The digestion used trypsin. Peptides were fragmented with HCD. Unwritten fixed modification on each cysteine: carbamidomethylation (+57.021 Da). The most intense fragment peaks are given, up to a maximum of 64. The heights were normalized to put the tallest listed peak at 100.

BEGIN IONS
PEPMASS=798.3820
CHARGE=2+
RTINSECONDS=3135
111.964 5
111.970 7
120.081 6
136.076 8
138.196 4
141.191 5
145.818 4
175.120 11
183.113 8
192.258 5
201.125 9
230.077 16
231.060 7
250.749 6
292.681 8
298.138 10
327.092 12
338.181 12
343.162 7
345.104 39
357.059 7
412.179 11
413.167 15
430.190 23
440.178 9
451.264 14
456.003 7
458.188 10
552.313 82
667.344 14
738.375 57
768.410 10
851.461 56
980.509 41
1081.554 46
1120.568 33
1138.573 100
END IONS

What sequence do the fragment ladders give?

Precursor (2+) at m/z 798.3820: neutral mass 1594.749 Da.

y ions, from the C-terminus, starting at water plus a proton (19.018):
y1 175.120: +156.102 = R
y2 338.181: +163.061 = Y
y3 451.264: +113.083 = L/I
y4 552.313: +101.049 = T
y5 667.344: +115.031 = a mass that would fit D
y6 738.375: +71.031 = A
y7 851.461: +113.086 = L/I
y8 980.509: +129.048 = E
y9 1081.554: +101.045 = T
y10 1138.573: +57.019 = G
The last y ion falls 457.18 short of MH+, which corresponds to residues not identified by this step

b ladder, read from the N-terminal end, beginning with a proton (1.007):
b ion 230.077: +229.070 = a gap that could be D + N
b ion 345.104: +115.027 = D
b ion 458.188: +113.084 = L/I

From these steps alone: <229.070>DLGTELA<115.031>TLYR. L is written for L/I.

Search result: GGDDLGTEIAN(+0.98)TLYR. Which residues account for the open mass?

GGD weighs 229.070, for the gap of 229.070.
N(+0.98) weighs 115.027, for the gap of 115.031.
The whole peptide comes to 1594.747 Da, against 1594.749 measured.

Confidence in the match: 0.99
Labelled peaks: 136.076 = imm Y, 175.120 = y1, 230.077 = b3, 231.060 = DD internal, 327.092 = b4-H2O, 338.181 = y2, 345.104 = b4, 430.190 = a5, 440.178 = b5-H2O, 451.264 = y3, 458.188 = b5, 552.313 = y4, 667.344 = y5, 738.375 = y6, 851.461 = y7, 980.509 = y8, 1081.554 = y9, 1120.568 = y10-H2O, 1138.573 = y10